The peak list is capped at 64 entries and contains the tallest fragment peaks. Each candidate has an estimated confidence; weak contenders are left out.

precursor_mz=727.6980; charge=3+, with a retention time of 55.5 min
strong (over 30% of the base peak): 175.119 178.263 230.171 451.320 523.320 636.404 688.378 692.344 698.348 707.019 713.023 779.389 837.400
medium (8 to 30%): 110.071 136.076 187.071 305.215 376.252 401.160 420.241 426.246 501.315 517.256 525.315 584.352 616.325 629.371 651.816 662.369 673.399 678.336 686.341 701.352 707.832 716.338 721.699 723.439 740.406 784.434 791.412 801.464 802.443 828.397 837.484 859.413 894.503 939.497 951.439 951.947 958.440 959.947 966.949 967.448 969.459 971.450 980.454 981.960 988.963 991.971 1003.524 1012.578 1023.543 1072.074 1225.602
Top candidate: (+304.21)-AFISGGGESDIYVVM(+15.99)C(+57.02)R (0.90)
Modifications: a TMTpro tag on the N-terminus, oxidation on M15 and carbamidomethylation on C16 | Elemental formula: C88[13C]7H150N22[15N]2O30S2 | Monoisotopic mass: 2180.0567 Da | Precursor mass error: +7.1 ppm | Bond coverage: 9 of 16 | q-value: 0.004 | Source protein: Isobutyryl-CoA dehydrogenase, mitochondrial (Acad8, Q9D7B6) | Organism: Mus musculus | Residues whose order the peaks leave open: S9-D10, I11-C16
Peak annotations: 175.119 -> y1, 376.252 -> b1, 523.320 -> b2, 636.404 -> b3, 723.439 -> b4, 837.484 -> b6, 894.503 -> b7, 1023.543 -> b8, 1225.602 -> b10, 517.256 -> y4-CH4SO, 616.325 -> y5-CH4SO, 779.389 -> y6-CH4SO, 136.076 -> Imm-Y, 305.215 -> tag ion

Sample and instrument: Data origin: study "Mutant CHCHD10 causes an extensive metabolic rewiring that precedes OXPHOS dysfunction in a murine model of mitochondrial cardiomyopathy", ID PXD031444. The material is from Mus musculus. Sample details: material: heart. The proteins underwent trypsin digestion. Instrument: Orbitrap Fusion Lumos, HCD.